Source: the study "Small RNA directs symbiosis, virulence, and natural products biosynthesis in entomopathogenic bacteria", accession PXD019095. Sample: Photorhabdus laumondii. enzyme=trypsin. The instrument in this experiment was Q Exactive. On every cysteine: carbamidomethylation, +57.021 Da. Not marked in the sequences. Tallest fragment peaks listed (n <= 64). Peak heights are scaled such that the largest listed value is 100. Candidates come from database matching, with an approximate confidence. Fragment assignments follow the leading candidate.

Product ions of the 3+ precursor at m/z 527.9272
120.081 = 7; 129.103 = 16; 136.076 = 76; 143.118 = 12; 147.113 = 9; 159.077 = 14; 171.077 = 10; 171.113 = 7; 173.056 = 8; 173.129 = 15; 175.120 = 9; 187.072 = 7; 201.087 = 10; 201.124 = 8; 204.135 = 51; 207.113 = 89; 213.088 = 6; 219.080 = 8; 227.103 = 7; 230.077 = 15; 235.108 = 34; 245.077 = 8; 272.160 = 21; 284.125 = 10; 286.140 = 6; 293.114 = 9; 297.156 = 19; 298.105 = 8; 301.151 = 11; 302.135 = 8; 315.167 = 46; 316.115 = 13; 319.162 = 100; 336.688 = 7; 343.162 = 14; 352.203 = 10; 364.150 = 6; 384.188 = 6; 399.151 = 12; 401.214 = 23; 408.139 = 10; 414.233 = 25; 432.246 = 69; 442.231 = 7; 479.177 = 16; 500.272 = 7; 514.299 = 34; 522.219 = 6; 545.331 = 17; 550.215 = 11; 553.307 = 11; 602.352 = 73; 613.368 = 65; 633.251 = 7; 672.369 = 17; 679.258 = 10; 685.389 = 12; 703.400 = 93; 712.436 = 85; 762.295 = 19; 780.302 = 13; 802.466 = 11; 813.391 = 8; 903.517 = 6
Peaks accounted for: y1 +K 147.11, y2 +G 204.14, y3 +N(+0.98) 319.16, y4 +I 432.25, y5 +I 545.33, y6 +G 602.35, y7 +T 703.40, y7^2 352.20, y8 +V 802.47, y9 +T 903.52, b2 +AY 235.11, b3 +E 364.15, b4 +D 479.18, b5 +A 550.22, b6 +E 679.26, b7 +T 780.30, y1-H2O 129.10, y3-H2O 301.15, y3-NH3 302.14, y4-H2O 414.23, y7-H2O 685.39, b7-H2O 762.30, a2 207.11, a5 522.22, GI-CO internal 143.12, TG internal 159.08, GI internal 171.11, N(+0.98)G internal 173.06, TV-CO internal 173.13, DA internal 187.07, AE internal 201.09, TV internal 201.12, ED internal 245.08, TGI internal 272.16, IN(+0.98)G internal 286.14, YE internal 293.11, EDA-H2O internal 298.11, EDA internal 316.12, YED internal 408.14, imm(Y) 136.08
Candidates:
* AYEDAETVTGIIN(+0.98)GK (99%)
Mods: deamidation on N13 | Chemical formula: C68H108N16O27 | Error: +1.8 ppm | Matched intensity: 68% | Backbone bonds with an ion: 13 of 14 | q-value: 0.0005 | Observed mass: 1580.760 Da | Order not shown by the fragments: A1-Y2